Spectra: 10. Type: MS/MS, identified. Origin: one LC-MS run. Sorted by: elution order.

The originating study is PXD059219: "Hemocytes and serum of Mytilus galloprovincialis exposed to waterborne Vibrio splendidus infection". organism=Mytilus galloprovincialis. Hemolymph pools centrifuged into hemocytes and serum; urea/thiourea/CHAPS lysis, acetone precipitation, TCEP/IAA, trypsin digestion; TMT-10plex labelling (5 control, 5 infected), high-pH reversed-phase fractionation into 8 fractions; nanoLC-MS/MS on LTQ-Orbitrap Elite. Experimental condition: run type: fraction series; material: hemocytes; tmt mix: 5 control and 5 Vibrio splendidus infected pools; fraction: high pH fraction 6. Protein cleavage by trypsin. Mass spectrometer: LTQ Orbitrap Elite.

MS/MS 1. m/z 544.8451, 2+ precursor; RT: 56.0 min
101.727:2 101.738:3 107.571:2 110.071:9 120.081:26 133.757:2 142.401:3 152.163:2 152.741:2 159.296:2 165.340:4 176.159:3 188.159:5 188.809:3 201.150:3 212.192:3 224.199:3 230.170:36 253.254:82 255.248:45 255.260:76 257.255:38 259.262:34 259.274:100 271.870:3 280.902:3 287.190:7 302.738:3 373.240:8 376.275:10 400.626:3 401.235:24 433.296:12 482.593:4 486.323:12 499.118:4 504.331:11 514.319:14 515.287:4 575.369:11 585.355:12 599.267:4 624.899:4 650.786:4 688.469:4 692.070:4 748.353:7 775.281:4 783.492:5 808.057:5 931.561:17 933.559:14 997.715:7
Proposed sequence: (+229.16)-GNIAAGK(+229.16) (99%)
Theoretical neutral mass: 1087.6755 Da
Share of listed intensity explained: 22%
Bonds covered: 6 of 6
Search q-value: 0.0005
Residues the ladder does not order: none
Marked peaks: 376.275 (y_1), 433.296 (y_2), 504.331 (y_3), 575.369 (y_4), 287.190 (b_1), 401.235 (b_2), 514.319 (b_3), 585.355 (b_4), 373.240 (a_2), 486.323 (a_3), 230.170 (intact tag)

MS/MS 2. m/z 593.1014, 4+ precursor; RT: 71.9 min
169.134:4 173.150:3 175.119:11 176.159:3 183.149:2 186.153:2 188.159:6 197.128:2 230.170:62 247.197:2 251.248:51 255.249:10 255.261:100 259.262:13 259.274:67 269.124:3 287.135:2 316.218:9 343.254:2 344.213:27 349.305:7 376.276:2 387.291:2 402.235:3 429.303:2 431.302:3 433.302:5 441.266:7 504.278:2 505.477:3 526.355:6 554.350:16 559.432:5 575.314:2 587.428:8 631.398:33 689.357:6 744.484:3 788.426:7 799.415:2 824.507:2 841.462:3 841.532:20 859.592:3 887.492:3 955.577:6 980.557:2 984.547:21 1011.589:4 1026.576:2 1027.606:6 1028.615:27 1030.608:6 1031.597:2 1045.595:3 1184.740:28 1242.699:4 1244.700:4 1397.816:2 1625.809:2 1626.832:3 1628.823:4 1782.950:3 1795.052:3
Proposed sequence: (+229.16)-K(+229.16)PGDDGK(+229.16)PVVNATVER (90%)
Theoretical neutral mass: 2368.3683 Da
Share of listed intensity explained: 20%
Bonds covered: 8 of 15
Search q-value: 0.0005
Residues the ladder does not order: P2-K7, T13-E15
Marked peaks: 175.119 (y_1), 504.278 (y_4), 575.314 (y_5), 689.357 (y_6), 788.426 (y_7), 887.492 (y_8), 984.547 (y_9), 1782.950 (y_15), 587.428 (b_1), 1795.052 (b_11), 287.135 (y_2-NH3), 559.432 (a_1), 230.170 (intact tag)

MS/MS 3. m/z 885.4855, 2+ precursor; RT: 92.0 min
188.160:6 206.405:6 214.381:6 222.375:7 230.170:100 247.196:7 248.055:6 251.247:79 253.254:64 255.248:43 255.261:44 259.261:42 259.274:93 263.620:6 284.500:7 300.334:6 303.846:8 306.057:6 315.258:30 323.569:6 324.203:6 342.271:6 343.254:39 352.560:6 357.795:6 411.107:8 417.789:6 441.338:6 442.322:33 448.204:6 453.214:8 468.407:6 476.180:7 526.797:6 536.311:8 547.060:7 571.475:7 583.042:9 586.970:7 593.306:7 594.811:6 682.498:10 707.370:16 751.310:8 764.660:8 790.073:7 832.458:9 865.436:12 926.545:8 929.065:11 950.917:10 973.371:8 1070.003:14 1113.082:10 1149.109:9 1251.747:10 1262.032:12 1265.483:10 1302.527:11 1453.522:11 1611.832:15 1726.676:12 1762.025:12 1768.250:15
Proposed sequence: (+229.16)-IVYGGSVSAGNC(+57.02)K(+229.16) (90%)
Theoretical neutral mass: 1768.9548 Da
Share of listed intensity explained: 23%
Bonds covered: 5 of 12
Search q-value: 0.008
Residues the ladder does not order: Y3-V7, S8-A9, G10-N11, C12-K13
Marked peaks: 536.311 (y_2), 707.370 (y_4), 865.436 (y_6), 343.254 (b_1), 442.322 (b_2), 315.258 (a_1), 230.170 (intact tag)

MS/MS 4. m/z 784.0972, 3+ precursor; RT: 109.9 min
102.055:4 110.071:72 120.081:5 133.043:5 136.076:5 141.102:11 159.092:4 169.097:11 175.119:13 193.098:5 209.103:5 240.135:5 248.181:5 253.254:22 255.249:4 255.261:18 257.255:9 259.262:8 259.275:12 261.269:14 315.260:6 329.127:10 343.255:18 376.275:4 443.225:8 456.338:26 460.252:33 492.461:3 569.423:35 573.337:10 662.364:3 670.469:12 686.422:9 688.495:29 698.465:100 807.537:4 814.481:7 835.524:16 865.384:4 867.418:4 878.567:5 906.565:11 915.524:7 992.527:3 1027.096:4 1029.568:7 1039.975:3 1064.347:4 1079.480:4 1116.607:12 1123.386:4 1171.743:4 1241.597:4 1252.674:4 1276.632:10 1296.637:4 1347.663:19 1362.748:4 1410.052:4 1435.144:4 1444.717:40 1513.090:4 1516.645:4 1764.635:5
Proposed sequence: (+229.16)-ILIEHAPAC(+57.02)SNTQIIPSTR (99%)
Theoretical neutral mass: 2349.2678 Da
Share of listed intensity explained: 70%
Bonds covered: 16 of 18
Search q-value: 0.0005
Residues the ladder does not order: P16-T18
Marked peaks: 175.119 (y_1), 460.252 (y_4), 573.337 (y_5), 686.422 (y_6), 814.481 (y_7), 915.524 (y_8), 1029.568 (y_9), 1116.607 (y_10), 1276.632 (y_11), 1347.663 (y_12), 1444.717 (y_13), 343.255 (b_1), 456.338 (b_2), 569.423 (b_3), 698.465 (b_4), 835.524 (b_5), 906.565 (b_6), 443.225 (y_4-NH3), 315.260 (a_1), 670.469 (a_4), 878.567 (a_6), 141.102 (internal-AP-CO), 169.097 (internal-AP), 209.103 (internal-HA), 240.135 (internal-APA), 329.127 (internal-PAC(+57.02)), 102.055 (immonium E), 110.071 (immonium H), 133.043 (immonium C(cam))

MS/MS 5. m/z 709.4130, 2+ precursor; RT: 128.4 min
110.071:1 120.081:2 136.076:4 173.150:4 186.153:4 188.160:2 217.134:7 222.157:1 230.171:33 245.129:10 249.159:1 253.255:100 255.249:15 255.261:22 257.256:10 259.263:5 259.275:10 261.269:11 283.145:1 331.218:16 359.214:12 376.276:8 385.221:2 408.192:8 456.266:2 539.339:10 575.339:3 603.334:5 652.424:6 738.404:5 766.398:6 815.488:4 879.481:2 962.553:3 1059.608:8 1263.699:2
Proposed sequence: (+229.16)-EPFYLYK(+229.16) (99%)
Theoretical neutral mass: 1416.8059 Da
Share of listed intensity explained: 40%
Bonds covered: 6 of 6
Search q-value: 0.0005
Residues the ladder does not order: none
Marked peaks: 376.276 (y_1), 539.339 (y_2), 652.424 (y_3), 815.488 (y_4), 962.553 (y_5), 1059.608 (y_6), 359.214 (b_1), 456.266 (b_2), 603.334 (b_3), 766.398 (b_4), 879.481 (b_5), 331.218 (a_1), 575.339 (a_3), 738.404 (a_4), 408.192 (internal-PFY), 120.081 (immonium F), 136.076 (immonium Y), 230.171 (intact tag)

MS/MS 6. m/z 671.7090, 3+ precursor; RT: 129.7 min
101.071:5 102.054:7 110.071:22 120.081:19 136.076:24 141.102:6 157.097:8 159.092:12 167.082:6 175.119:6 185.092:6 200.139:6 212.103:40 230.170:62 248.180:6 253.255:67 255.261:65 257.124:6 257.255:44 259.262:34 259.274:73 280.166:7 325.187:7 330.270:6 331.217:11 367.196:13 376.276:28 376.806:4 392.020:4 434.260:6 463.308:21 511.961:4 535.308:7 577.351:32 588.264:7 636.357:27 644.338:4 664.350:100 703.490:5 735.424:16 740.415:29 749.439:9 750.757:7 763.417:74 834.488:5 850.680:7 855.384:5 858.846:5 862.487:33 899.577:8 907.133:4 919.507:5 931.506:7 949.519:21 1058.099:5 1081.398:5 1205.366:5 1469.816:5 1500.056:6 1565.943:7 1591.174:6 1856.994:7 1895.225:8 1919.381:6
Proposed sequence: (+229.16)-GFTEVVSPNIYNSK(+229.16) (99%)
Theoretical neutral mass: 2012.0984 Da
Share of listed intensity explained: 47%
Bonds covered: 10 of 13
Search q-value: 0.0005
Residues the ladder does not order: G1-F2, P8-I10
Marked peaks: 376.276 (y_1), 463.308 (y_2), 577.351 (y_3), 740.415 (y_4), 434.260 (b_2), 535.308 (b_3), 664.350 (b_4), 763.417 (b_5), 862.487 (b_6), 949.519 (b_7), 931.506 (b_7-H2O), 636.357 (a_4), 735.424 (a_5), 834.488 (a_6), 325.187 (internal-PNI), 102.054 (immonium E), 120.081 (immonium F), 136.076 (immonium Y), 230.170 (intact tag)

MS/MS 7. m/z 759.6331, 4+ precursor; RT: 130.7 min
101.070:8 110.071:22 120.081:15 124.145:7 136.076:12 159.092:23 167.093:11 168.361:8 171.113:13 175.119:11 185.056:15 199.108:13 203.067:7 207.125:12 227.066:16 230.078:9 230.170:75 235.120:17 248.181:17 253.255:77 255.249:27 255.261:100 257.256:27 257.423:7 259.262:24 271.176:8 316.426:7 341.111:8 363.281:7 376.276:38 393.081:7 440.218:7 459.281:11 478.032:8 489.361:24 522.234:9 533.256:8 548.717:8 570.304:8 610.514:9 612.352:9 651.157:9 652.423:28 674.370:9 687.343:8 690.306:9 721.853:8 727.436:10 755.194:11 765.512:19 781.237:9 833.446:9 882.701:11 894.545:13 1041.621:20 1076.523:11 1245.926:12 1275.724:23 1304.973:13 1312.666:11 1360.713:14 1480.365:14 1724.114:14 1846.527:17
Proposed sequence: (+42.01)-SDDNPTNDSVSDNK(+229.16)PHFELYIK(+229.16) (90%)
Theoretical neutral mass: 3034.4926 Da
Share of listed intensity explained: 30%
Bonds covered: 7 of 21
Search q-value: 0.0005
Residues the ladder does not order: S1-K14, P15-H16
Marked peaks: 376.276 (y_1), 489.361 (y_2), 652.423 (y_3), 765.512 (y_4), 894.545 (y_5), 1041.621 (y_6), 1275.724 (y_8), 227.066 (b_2-H2O), 674.370 (internal-SDNK(+229.16)), 110.071 (immonium H), 120.081 (immonium F), 136.076 (immonium Y), 230.170 (intact tag)

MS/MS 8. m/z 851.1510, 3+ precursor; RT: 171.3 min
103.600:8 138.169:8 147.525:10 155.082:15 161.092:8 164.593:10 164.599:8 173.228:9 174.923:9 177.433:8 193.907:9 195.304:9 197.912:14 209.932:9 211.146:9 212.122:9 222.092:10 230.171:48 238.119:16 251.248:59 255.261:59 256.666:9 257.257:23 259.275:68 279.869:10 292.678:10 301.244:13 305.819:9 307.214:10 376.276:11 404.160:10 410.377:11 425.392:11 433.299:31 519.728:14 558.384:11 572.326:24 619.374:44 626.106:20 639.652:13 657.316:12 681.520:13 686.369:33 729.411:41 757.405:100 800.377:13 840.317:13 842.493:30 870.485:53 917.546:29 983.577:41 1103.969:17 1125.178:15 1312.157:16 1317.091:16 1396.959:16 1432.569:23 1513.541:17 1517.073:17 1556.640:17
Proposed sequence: (+229.16)-VQDNAIIGPTEGPLGQIWGK(+229.16) (90%)
Theoretical neutral mass: 2550.4212 Da
Share of listed intensity explained: 40%
Bonds covered: 9 of 19
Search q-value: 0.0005
Residues the ladder does not order: V1-D3, G8-L14, G15-I17
Marked peaks: 376.276 (y_1), 433.299 (y_2), 619.374 (y_3), 917.546 (y_6), 572.326 (b_3), 686.369 (b_4), 757.405 (b_5), 870.485 (b_6), 983.577 (b_7), 301.244 (a_1), 729.411 (a_5), 842.493 (a_6), 230.171 (intact tag)

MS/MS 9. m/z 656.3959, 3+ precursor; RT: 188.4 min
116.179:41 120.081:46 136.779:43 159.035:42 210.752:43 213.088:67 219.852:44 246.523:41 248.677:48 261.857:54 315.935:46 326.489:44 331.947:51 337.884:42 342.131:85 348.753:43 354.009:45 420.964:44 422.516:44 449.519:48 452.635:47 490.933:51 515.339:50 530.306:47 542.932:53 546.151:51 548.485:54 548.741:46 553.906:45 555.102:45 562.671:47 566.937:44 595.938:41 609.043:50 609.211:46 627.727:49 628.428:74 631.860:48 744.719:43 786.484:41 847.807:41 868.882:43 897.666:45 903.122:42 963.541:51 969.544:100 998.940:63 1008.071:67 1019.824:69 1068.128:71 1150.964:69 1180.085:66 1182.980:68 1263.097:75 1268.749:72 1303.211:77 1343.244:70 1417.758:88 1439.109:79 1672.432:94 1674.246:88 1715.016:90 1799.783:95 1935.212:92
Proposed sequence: (+229.16)-VSVIPDEIVVLTGLQR (90%)
Theoretical neutral mass: 1966.1666 Da
Share of listed intensity explained: 7%
Bonds covered: 4 of 15
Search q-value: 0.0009
Residues the ladder does not order: V1-V3, P5-E7, I8-V9, V10-R16
Marked peaks: 786.484 (y_7), 515.339 (b_3), 628.428 (b_4), 969.544 (b_7)

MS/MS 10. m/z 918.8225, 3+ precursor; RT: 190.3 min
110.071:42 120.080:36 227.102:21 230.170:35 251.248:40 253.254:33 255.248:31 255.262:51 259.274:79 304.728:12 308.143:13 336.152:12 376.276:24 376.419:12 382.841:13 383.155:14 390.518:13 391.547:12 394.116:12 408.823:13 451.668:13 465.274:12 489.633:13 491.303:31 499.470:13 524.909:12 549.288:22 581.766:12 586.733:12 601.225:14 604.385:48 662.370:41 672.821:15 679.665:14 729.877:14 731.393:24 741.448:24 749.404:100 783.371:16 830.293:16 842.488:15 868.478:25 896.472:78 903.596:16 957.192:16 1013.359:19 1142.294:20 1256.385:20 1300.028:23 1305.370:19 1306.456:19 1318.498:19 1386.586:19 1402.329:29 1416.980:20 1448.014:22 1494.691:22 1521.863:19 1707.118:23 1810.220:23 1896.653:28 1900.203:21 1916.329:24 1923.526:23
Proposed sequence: (+229.16)-DFGLSFPESSVQELFTHIDK(+229.16) (90%)
Theoretical neutral mass: 2753.4318 Da
Share of listed intensity explained: 35%
Bonds covered: 9 of 19
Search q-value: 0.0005
Residues the ladder does not order: D1-G3, P7-F15
Marked peaks: 376.276 (y_1), 491.303 (y_2), 604.385 (y_3), 741.448 (y_4), 842.488 (y_5), 549.288 (b_3), 662.370 (b_4), 749.404 (b_5), 896.472 (b_6), 731.393 (b_5-H2O), 868.478 (a_6), 110.071 (immonium H), 120.080 (immonium F), 230.170 (intact tag)